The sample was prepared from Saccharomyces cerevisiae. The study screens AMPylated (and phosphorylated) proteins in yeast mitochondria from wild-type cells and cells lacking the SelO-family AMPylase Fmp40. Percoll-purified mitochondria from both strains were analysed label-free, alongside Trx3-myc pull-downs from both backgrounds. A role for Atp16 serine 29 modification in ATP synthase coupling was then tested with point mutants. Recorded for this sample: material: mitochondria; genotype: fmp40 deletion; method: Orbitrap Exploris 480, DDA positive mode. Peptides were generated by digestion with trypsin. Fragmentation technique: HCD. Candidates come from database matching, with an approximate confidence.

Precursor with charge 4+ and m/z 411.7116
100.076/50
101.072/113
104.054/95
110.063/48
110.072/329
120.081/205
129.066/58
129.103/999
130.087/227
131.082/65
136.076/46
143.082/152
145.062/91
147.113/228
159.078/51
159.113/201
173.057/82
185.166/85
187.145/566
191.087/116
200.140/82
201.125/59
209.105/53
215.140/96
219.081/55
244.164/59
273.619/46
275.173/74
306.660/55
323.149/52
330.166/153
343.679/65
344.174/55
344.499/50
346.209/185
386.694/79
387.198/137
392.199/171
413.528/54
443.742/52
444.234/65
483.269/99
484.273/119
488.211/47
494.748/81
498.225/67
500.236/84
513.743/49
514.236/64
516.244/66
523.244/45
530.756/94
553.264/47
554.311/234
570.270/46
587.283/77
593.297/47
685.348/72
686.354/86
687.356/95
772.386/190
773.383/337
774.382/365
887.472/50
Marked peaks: 147.113 = y1 +K; 275.173 = y3 +GA; 346.209 = y4 +A; 483.269 = y5 +H; 554.311 = y6 +A; 685.348 = y7 +M; 772.386 = y8 +S; 386.694 = y8++; 200.140 = b2 +AK; 587.283 = b7; 129.103 = y1-H2O; 130.087 = y1-NH3; 201.125 = y2-NH3; 104.054 = imm. M; 110.072 = imm. H
Proposed peptide: AKN[+0.9840]GAGSATLSMAHAGAK, probability 85%
PTMs: deamidation on N3
Molecular formula: C67H114N22O24S
Theoretical neutral mass: 1642.8097 Da
Error: +4.6 ppm
Explained intensity: 38%
Bonds covered: 9 of 17
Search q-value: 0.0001
Protein's organism: Saccharomyces cerevisiae
Measured neutral mass: 1642.817 Da